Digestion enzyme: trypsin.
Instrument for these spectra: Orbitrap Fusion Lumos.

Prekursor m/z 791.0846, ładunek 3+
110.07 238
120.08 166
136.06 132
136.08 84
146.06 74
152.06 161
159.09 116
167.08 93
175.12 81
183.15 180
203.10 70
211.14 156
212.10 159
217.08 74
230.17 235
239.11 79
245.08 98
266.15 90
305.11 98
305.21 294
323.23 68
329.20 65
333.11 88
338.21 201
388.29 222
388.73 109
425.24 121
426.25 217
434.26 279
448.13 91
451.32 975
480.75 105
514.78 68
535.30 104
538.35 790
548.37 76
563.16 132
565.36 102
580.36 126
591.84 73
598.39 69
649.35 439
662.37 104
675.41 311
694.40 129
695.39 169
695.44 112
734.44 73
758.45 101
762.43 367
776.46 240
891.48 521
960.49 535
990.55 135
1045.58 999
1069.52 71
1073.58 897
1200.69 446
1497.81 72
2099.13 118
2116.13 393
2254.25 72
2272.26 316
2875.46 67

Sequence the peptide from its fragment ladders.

The precursor ion at m/z 791.0846 carries charge 3+, so its neutral mass is 2370.232 Da.

The y ladder begins at 19.018 (water plus a proton) and is read from the C-terminus:
y1 451.32: +432.30 = K(+304.21)
y2 538.35: +87.03 = S
y3 675.41: +137.06 = H
y4 776.46: +101.05 = T
y6 990.55: +214.09 = a mass that would fit D + V
y8 1200.69: +210.14 = a mass that would fit L/I + P
From the last y ion to the whole peptide (MH+): 1170.55 = a stretch of undetermined residues

b series (read from the N-terminus; start 1.007, a proton):
b1 434.26: +433.25 = E with the terminal +304.21
b2 535.30: +101.04 = T
b3 649.35: +114.05 = N
b4 762.43: +113.08 = L/I
b5 891.48: +129.05 = E

Between the cleavages of b 891.48 and y 1200.69, by the precursor mass: 280.08 = a stretch of undetermined residues

Partial sequence: (tmtpro)-ETNLE<280.08><210.14><214.09>THSK(tmtpro). Leu and Ile weigh the same, so both are written L.

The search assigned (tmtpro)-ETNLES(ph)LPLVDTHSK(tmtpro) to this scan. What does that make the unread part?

- S(ph)L: calculated 280.082, observed 280.08
- PL: calculated 210.137, observed 210.14
- VD: calculated 214.095, observed 214.09
Its calculated mass is 2370.233 Da, and the precursor gives 2370.232.

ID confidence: 0.99
Peak labels: 451.32 -> y1, 538.35 -> y2, 675.41 -> y3, 338.21 -> y3++, 776.46 -> y4, 388.73 -> y4++, 990.55 -> y6, 1200.69 -> y8, 434.26 -> b1, 535.30 -> b2, 649.35 -> b3, 762.43 -> b4, 891.48 -> b5, 329.20 -> y3-H2O++, 758.45 -> y4-H2O, 591.84 -> y8-H2O++, 960.49 -> b6-H3PO4, 1073.58 -> b7-H3PO4, 1497.81 -> b11-H3PO4, 734.44 -> a4, 183.15 -> int LP-CO, 211.14 -> int LP, 217.08 -> int DT, 239.11 -> int TH, 425.24 -> int PLVD, 110.07 -> H immonium, 305.21 -> whole tag